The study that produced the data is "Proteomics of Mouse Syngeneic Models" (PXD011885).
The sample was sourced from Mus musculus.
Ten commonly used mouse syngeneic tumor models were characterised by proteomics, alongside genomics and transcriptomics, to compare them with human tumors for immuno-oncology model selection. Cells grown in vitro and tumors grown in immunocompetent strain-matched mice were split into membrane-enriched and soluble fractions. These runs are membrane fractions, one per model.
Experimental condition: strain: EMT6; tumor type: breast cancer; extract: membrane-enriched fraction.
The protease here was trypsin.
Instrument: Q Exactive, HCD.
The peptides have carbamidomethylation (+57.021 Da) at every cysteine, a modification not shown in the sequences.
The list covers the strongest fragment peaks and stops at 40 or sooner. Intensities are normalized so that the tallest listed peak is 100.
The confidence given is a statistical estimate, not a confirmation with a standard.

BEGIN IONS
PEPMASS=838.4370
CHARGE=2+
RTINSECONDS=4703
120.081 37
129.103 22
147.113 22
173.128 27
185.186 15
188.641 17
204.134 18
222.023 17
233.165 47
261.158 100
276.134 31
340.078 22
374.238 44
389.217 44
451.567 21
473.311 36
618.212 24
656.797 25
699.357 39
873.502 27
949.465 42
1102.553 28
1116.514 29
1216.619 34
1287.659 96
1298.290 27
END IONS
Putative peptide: IFQANNDATEVVLNK
Confidence in the match: almost certain, 99%
Molecular formula: C73H118N20O25; Calculated mass: 1674.8577 Da; Matched intensity: 68%; Bonds covered: 8 of 14; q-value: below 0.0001; Protein match: Neuropilin-2 (Nrp2, O35375); Position in protein: 383-397; Taxon: Mus musculus; Precursor neutral mass: 1674.859 Da
What each peak is:
ion	m/z
b2	261.158
y12	1287.659
a2	233.165
b3	389.217
y3	374.238
y13-H2O²⁺	699.357
F immonium	120.081
y4	473.311
y11	1216.619
int. FQ	276.134
y10	1102.553
y8	873.502
y1	147.113
y1-H2O	129.103